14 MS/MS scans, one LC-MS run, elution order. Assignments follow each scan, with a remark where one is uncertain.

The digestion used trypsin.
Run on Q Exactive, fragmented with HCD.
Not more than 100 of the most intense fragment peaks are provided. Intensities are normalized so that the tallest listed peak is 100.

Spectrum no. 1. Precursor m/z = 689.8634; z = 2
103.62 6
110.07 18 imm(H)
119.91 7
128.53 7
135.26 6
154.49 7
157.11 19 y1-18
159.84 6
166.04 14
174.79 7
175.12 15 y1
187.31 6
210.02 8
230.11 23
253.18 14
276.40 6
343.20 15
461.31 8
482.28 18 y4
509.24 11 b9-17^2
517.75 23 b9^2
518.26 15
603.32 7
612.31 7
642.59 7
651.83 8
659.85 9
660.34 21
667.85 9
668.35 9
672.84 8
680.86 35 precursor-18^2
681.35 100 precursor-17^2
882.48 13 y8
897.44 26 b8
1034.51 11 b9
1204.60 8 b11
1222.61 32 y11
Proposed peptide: RPNETVAEHIGR 0.90
Chemical formula: C57H95N21O19
Theoretical neutral mass: 1377.7113 Da
Explained intensity: 58%
Residues the ladder does not order: P2-E4, T5-E8, I10-G11

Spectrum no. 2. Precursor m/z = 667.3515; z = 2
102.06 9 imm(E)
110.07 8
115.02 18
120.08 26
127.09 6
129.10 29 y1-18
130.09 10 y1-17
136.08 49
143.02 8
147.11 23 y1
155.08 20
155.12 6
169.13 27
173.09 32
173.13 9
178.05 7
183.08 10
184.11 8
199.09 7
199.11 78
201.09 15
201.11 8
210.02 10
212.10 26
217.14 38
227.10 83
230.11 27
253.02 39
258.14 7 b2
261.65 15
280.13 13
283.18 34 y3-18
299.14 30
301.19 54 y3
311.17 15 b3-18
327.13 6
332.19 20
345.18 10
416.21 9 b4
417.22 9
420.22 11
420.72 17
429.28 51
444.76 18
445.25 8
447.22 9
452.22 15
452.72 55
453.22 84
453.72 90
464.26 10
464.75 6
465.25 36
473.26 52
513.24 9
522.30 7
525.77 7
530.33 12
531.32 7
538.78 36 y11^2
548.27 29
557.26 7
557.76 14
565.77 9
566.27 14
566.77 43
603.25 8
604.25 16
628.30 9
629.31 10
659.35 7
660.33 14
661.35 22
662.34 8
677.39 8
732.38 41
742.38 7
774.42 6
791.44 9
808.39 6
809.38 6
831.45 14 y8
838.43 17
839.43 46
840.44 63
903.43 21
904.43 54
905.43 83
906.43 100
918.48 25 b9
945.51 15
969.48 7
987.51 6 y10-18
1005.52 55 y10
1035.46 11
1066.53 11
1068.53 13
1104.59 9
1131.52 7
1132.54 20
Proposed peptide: KEASSSKTVDPGK 0.40; alternatively KEASSSKTVPDGK 0.35
These differ by one swap of neighbours.

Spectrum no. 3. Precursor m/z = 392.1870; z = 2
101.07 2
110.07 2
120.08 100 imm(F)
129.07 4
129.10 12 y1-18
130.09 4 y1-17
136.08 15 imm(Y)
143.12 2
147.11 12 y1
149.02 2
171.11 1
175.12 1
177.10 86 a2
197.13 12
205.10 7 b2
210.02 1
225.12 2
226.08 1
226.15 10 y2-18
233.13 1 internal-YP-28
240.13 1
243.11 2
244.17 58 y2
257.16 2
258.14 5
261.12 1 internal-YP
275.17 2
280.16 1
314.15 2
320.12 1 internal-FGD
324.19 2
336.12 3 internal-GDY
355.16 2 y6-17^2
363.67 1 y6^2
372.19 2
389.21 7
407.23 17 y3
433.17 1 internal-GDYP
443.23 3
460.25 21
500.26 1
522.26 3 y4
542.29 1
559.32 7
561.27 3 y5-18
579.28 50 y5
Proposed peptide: GFGDYPK 0.99
Chemical formula: C37H50N8O11
Theoretical neutral mass: 782.3599 Da
Explained intensity: 81%
Residues the ladder does not order: none

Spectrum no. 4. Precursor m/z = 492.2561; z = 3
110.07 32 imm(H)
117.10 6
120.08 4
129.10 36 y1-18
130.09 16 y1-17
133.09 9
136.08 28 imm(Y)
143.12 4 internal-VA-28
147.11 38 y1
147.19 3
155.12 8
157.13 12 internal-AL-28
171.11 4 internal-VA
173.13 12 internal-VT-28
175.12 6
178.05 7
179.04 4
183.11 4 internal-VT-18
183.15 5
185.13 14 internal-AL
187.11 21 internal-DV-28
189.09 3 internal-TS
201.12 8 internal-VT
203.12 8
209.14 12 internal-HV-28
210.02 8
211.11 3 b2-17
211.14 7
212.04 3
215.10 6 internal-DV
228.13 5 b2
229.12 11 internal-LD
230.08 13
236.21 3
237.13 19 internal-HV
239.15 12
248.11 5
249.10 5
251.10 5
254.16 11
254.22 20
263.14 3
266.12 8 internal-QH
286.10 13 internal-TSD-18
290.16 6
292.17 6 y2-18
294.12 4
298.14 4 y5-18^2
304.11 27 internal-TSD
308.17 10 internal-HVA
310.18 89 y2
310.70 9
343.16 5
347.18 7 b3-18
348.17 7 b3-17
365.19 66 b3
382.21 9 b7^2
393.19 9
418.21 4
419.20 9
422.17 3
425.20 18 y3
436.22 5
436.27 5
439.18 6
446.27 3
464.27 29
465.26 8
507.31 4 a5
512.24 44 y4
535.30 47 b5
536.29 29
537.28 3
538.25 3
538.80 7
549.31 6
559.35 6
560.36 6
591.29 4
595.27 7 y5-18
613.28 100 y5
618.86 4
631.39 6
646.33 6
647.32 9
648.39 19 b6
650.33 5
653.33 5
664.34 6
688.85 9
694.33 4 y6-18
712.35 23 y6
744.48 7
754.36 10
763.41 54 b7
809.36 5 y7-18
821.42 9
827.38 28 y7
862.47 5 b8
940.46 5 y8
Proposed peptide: VQHVALDVTSDYK 0.99
Chemical formula: C65H103N17O22
Theoretical neutral mass: 1473.7464 Da
Explained intensity: 69%
Residues the ladder does not order: V1-Q2, V4-A5

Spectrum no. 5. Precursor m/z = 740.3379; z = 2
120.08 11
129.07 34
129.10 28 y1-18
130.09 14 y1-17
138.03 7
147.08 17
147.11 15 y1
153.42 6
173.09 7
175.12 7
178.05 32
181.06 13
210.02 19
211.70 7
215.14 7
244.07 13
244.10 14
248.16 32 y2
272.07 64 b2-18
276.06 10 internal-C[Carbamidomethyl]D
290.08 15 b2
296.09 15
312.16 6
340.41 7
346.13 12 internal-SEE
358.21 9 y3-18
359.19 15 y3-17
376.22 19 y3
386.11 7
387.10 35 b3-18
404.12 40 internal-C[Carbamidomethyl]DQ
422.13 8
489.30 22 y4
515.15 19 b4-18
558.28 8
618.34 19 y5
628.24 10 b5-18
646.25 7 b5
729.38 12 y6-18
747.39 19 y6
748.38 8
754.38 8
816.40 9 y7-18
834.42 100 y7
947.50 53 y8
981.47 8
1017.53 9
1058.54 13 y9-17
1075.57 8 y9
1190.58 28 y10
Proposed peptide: EC[Carbamidomethyl]DQLSEELQTK 0.99
Chemical formula: C59H98N16O26S
Theoretical neutral mass: 1478.6559 Da
Explained intensity: 69%
Residues the ladder does not order: E1-C2

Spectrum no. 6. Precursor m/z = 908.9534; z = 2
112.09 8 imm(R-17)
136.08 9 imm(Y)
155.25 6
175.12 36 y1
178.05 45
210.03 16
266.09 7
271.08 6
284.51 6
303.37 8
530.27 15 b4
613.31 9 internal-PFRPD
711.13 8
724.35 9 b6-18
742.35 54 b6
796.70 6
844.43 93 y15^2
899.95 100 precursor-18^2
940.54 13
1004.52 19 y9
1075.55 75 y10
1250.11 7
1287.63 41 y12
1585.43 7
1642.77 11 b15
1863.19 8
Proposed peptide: EPFRPDAPAYAAQVER 0.90
Chemical formula: C81H121N23O25
Theoretical neutral mass: 1815.8904 Da
Explained intensity: 77%
Residues the ladder does not order: P2-R4, P5-D6, P8-E15

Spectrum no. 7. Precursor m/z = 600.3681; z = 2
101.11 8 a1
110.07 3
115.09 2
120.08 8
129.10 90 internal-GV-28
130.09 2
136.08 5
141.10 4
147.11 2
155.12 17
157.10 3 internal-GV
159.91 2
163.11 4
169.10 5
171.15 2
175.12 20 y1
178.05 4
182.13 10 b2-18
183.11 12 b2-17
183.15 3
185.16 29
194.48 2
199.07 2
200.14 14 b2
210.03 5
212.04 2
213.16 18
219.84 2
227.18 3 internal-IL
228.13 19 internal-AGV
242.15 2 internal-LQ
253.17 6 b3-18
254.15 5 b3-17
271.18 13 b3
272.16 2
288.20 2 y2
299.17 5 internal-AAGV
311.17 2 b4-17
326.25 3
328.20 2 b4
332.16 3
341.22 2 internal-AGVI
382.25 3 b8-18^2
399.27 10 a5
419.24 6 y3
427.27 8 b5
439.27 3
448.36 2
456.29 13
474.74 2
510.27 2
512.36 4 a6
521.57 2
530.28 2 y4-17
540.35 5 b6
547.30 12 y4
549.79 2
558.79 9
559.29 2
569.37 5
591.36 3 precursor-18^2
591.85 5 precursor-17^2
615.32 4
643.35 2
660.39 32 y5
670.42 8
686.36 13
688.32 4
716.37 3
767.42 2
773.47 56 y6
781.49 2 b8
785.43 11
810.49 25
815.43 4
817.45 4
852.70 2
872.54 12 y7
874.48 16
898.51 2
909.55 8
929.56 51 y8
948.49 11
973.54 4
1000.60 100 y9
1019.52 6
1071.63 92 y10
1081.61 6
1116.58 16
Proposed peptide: KAAGVILQMIR 0.99
Chemical formula: C53H98N16O13S
Theoretical neutral mass: 1198.7220 Da
Explained intensity: 66%
Residues the ladder does not order: none
Likely interfering peptide: LVLVDGSPAYVATHTTR (3+, m/z 600.66): b2 (213.16), b3 (326.25), y5 (615.32), y6 (686.36), y7 (785.43), y8 (948.49), y10 (1116.58)

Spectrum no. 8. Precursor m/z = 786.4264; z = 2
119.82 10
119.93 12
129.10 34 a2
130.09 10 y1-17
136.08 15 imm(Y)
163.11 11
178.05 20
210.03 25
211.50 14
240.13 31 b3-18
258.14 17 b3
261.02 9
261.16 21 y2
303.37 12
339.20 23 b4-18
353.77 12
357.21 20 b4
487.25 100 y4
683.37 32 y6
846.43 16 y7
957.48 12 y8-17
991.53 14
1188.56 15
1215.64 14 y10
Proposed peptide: GVTVLQQYPVPENK 0.90
Chemical formula: C71H114N18O22
Theoretical neutral mass: 1570.8355 Da
Explained intensity: 69%
Residues the ladder does not order: G1-T3, L5-Q7, P9-V10, P11-E12, N13-K14

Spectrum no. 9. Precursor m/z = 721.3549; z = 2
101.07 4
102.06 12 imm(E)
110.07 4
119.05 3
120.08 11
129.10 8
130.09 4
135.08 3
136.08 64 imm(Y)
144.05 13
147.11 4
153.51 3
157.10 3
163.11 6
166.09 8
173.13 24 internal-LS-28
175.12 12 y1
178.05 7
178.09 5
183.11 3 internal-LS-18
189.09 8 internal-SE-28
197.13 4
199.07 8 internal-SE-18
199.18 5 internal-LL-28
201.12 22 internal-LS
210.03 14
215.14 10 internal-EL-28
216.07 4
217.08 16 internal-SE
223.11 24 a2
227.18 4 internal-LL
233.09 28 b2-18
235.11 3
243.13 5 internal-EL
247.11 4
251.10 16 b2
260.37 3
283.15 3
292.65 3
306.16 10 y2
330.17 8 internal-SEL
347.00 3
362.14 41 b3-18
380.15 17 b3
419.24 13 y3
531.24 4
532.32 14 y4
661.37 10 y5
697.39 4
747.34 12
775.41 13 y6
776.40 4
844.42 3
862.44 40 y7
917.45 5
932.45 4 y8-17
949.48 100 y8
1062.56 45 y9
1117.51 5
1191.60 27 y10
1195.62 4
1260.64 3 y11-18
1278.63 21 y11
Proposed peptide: YSELSSNELLMR 0.99
Chemical formula: C61H100N16O22S
Theoretical neutral mass: 1440.6919 Da
Explained intensity: 79%
Residues the ladder does not order: none

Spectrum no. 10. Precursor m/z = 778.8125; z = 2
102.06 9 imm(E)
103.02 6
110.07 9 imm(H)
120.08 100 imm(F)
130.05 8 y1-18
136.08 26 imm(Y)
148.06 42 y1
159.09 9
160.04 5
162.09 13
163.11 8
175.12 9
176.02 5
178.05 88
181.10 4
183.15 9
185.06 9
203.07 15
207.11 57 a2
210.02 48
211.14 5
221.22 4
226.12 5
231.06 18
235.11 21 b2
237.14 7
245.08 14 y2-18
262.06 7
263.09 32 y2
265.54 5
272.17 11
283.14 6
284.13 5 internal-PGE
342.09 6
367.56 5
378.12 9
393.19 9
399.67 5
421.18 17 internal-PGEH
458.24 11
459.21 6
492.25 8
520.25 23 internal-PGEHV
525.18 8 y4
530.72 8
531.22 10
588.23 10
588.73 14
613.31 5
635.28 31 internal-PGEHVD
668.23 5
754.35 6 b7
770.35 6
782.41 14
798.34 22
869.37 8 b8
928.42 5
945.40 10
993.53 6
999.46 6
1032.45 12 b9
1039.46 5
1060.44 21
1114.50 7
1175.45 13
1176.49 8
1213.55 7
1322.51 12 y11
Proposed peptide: FSPGEHVDYFDDE 0.99
Chemical formula: C70H89N15O26
Theoretical neutral mass: 1555.6103 Da
Explained intensity: 45%
Residues the ladder does not order: F1-S2, P3-V7, F10-D11

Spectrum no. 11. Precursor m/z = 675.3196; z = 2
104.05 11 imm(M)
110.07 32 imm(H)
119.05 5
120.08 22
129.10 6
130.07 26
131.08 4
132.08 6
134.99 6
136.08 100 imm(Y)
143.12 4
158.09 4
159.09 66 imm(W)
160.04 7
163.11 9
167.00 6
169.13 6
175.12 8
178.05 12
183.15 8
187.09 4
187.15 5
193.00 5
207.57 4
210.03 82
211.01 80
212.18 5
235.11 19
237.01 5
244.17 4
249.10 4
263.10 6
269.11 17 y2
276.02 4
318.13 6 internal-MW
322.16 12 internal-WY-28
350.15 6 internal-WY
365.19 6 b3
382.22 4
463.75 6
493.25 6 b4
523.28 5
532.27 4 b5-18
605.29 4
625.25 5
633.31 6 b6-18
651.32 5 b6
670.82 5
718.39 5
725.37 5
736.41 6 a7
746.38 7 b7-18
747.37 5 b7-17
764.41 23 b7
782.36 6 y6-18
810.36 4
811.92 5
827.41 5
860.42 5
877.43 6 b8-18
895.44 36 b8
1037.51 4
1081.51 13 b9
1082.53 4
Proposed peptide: LNHQGTLMWYS 0.99
Chemical formula: C61H88N16O17S
Theoretical neutral mass: 1348.6234 Da
Explained intensity: 47%
Residues the ladder does not order: L1-H3, G5-T6, Y10-S11

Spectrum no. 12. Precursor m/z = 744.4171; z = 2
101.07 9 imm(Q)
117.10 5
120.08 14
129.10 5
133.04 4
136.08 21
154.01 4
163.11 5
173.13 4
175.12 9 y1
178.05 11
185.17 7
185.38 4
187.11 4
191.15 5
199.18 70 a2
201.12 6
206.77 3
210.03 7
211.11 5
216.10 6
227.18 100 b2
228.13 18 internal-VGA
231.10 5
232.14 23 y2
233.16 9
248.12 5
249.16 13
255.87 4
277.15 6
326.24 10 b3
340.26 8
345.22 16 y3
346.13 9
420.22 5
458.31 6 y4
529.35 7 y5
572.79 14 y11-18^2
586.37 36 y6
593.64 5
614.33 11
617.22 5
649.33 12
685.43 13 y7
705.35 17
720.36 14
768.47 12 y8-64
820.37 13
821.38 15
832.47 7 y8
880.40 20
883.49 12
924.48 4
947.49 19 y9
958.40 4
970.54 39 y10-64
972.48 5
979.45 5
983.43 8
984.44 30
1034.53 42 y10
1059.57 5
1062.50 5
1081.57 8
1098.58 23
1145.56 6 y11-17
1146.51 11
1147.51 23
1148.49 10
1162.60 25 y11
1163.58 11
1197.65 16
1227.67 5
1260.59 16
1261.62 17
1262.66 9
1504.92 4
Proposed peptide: LLVQSDM[Oxidation]VGAIIGR 0.99
Chemical formula: C64H114N18O20S
Theoretical neutral mass: 1486.8177 Da
Explained intensity: 48%
Residues the ladder does not order: none

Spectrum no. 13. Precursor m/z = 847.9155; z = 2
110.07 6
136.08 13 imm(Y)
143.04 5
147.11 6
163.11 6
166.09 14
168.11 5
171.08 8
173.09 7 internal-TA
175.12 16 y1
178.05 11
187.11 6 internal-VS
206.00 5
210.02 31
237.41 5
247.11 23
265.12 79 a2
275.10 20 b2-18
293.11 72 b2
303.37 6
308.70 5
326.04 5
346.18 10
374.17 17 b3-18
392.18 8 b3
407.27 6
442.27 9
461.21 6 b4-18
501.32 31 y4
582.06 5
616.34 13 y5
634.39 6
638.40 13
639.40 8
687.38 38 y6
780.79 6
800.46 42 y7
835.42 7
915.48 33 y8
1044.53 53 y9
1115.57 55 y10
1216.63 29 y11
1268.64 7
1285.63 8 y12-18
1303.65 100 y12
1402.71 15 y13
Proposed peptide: EYVSTAEDIADQVVR 0.99
Chemical formula: C72H115N19O28
Theoretical neutral mass: 1693.8159 Da
Explained intensity: 75%
Residues the ladder does not order: E1-Y2, Q12-V14

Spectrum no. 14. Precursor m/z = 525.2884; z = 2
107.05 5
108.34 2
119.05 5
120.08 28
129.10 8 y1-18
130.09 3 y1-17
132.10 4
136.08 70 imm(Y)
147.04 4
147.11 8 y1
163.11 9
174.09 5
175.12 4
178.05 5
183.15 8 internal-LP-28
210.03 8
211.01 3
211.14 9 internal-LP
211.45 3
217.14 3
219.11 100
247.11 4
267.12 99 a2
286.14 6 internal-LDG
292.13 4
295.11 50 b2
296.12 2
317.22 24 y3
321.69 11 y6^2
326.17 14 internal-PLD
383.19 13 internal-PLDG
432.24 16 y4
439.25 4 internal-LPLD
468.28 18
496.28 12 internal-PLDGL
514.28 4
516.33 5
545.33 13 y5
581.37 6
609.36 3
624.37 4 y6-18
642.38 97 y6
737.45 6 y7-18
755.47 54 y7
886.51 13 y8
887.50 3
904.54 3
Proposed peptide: YMLPLDGLK 0.99
Chemical formula: C49H80N10O13S
Theoretical neutral mass: 1048.5627 Da
Explained intensity: 69%
Residues the ladder does not order: G7-L8